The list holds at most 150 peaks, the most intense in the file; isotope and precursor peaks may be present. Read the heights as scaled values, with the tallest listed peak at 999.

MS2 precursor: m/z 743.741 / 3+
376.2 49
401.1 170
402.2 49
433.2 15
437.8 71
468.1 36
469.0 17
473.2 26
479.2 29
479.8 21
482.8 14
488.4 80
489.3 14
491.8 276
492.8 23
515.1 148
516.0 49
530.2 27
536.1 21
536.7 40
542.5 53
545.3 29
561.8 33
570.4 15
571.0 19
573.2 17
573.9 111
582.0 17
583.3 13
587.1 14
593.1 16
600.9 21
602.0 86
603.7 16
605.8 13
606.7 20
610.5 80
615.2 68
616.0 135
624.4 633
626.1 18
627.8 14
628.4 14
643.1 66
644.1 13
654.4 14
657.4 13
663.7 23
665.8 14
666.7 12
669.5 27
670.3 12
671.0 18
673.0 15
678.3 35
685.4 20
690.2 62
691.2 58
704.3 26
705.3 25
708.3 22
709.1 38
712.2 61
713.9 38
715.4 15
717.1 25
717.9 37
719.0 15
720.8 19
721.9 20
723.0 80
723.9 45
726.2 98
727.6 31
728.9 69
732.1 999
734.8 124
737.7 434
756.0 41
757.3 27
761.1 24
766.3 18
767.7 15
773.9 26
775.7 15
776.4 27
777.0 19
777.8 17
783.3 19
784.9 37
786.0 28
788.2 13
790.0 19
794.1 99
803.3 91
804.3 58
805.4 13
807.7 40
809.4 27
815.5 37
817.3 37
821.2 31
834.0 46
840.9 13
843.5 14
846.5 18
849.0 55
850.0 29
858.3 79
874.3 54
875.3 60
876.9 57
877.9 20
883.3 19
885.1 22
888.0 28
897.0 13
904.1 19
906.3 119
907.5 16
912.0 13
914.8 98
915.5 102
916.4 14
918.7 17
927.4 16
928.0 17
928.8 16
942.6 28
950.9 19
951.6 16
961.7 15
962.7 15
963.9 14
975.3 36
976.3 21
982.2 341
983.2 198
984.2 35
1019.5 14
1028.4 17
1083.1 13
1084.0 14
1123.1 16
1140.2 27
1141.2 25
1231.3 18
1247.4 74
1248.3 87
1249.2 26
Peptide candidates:
* (+229.16)-ALYLIATNGTPELQNPER (0.99)
Molecular formula: C96[13C]4H162N25[15N]O31; Monoisotopic mass: 2228.2004 Da; From protein: Serine/threonine-protein kinase PAK 3 (Pak3, Q61036); Protein positions: 485-502; Species: Mus musculus; Precursor neutral mass: 2228.201 Da; Residues whose order the peaks leave open: A1-L4, N8-G9, P11-L13, P16-R18
Peak labels:
  401.1 y3
  402.2 y3+i
  488.4 b7^2
  491.8 y8^2
  515.1 y4
  516.0 y4+i
  573.9 b9^2
  624.4 b10^2
  643.1 y5
  644.1 y5+i
  690.2 b4
  794.1 b13^2
  803.3 b5
  804.3 b5+i
  874.3 b6
  906.3 b15-H2O^2 or b15-NH3^2
  914.8 b15^2
  975.3 b7
  976.3 b7+i
  982.2 y8
  983.2 y8+i
  1247.4 b10

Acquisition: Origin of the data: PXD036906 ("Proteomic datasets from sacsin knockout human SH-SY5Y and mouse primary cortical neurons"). Taxon: Mus musculus. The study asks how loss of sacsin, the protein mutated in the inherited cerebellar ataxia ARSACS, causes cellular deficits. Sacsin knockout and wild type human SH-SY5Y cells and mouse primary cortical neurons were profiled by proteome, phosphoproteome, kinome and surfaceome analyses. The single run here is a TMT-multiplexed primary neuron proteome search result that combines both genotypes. Proteolysis was carried out with trypsin. Acquired with CID fragmentation. Fragment tolerance: 0.5 m/z.